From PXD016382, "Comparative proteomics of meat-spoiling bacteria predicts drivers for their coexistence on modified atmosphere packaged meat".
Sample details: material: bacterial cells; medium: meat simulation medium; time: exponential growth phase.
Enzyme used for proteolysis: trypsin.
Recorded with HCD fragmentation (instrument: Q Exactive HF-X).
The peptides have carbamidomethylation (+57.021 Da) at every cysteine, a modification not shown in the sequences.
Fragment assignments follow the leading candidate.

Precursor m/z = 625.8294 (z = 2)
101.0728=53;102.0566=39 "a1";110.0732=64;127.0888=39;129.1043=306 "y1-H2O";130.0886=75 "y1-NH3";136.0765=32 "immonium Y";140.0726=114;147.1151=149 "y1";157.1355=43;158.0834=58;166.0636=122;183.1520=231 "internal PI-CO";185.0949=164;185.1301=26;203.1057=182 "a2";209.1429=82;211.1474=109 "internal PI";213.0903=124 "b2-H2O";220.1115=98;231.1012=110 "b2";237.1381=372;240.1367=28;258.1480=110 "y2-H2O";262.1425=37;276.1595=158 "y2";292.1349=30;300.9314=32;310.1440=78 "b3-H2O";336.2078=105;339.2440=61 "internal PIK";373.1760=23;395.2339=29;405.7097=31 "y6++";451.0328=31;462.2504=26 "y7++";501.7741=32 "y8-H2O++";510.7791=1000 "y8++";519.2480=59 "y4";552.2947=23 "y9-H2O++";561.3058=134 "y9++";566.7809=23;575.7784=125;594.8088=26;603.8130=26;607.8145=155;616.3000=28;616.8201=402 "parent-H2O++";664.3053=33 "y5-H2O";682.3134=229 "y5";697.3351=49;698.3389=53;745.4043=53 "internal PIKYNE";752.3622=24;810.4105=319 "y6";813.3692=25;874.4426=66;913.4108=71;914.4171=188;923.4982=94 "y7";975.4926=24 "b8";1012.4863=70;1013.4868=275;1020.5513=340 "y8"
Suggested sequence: ETPIKYNEEK (high)
Mods: none
Calculated monoisotopic mass: 1249.6190 Da
Error: +20.1 ppm
Backbone bonds with an ion: 8 of 9
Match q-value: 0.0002
Observed mass: 1249.644 Da
Apparently also in the isolation window: VHVTDYSNASR (2+), giving 237.14: b2, 336.21: b3, 697.34: y6, 913.41: y8, 1012.49: y9